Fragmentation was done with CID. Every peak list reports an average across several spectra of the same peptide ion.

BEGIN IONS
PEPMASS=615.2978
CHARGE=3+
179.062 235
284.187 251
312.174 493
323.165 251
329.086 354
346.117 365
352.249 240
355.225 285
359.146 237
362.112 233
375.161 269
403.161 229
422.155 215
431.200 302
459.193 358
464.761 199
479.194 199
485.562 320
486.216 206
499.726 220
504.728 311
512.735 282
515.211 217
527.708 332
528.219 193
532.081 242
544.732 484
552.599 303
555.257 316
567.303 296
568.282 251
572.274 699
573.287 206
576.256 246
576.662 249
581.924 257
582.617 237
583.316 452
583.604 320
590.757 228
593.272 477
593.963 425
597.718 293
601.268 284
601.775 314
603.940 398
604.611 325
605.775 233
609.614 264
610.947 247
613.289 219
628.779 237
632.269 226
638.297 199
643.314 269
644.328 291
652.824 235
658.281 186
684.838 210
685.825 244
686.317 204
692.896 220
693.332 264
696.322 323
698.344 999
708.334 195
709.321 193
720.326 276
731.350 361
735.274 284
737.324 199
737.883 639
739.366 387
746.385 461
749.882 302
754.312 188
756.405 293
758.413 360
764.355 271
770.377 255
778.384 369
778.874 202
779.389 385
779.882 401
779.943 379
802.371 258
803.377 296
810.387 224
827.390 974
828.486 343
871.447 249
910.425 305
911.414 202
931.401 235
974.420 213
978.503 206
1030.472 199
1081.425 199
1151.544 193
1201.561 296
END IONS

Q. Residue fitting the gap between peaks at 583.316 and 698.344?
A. Delta = 115.028; match: aspartate (D) (residue mass 115.027).

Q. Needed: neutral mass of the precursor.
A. Result 1842.872 Da; calc: (m/z − 1.00728) × 3.

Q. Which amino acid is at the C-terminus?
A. Arginine, R.

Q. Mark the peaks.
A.
m/z 312.174: y2
m/z 583.316: y5
m/z 698.344: y6
m/z 827.390: y7
m/z 974.420: y8
m/z 544.732: y9++
m/z 1201.561: y10
m/z 601.268: y10++
m/z 693.332: y12++
m/z 749.882: y13++
m/z 778.384: y14++
m/z 346.117: b3
m/z 459.193: b4
m/z 572.274: b5
m/z 643.314: b6
m/z 756.405: b7
m/z 910.425: y8-CH4SO
m/z 479.194: y8-NH3++
m/z 512.735: y9-CH4SO++
m/z 684.838: y12-NH3++
m/z 746.385: y14-CH4SO++
m/z 329.086: b3-NH3
m/z 555.257: b5-NH3
m/z 739.366: b7-NH3
m/z 431.200: a4
m/z 593.963: prec-CH4SO+++
m/z 609.614: prec-NH3+++
m/z 284.187: internal-GII
m/z 355.225: internal-GIIA
m/z 375.161: internal-LNM(+15.99)
m/z 573.287: b5 iso1
m/z 601.775: y10++ iso1
m/z 778.874: y14++ iso1
m/z 911.414: y8-CH4SO iso1

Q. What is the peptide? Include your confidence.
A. C(+57.02)QGIIALNM(+15.99)EDGTLHR
Conf.: 0.99

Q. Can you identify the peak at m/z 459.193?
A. The ion at m/z 459.193 is b4, corresponding to the first 4 residues (CQGI), charge 1+.